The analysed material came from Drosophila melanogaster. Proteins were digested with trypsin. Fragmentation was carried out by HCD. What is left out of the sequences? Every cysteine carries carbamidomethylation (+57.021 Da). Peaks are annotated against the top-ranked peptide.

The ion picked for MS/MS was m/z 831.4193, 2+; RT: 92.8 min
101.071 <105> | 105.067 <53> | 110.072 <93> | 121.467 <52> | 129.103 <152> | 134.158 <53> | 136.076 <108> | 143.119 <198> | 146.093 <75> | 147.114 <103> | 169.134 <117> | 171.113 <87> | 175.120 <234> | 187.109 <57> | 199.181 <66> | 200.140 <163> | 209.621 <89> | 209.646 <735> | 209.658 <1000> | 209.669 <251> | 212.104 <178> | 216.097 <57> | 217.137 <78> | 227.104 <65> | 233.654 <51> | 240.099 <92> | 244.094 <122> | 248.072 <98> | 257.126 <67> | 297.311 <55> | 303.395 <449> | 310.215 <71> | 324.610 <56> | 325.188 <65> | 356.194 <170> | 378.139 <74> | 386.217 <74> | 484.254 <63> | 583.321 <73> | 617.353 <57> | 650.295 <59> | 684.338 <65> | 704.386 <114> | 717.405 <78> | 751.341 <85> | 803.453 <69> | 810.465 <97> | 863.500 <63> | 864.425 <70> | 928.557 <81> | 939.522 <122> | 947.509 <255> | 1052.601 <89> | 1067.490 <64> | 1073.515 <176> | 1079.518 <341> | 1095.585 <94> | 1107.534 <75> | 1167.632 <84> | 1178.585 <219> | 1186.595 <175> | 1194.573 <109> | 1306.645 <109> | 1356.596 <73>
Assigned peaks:
101.071: imm. Q
175.120: y1+
200.140: a2+
356.194: b3+
484.254: b4+
583.321: b5+
650.295: y5+
751.341: y6+
864.425: y7+
1079.518: y10+
1095.585: b11-H2O+
1178.585: y11+
1306.645: y12+
Matches:
1. NIQQVGGTLTTW(+15.99)GDR, 70%
2. something unlisted, 30%
Observed mass: 1660.824 Da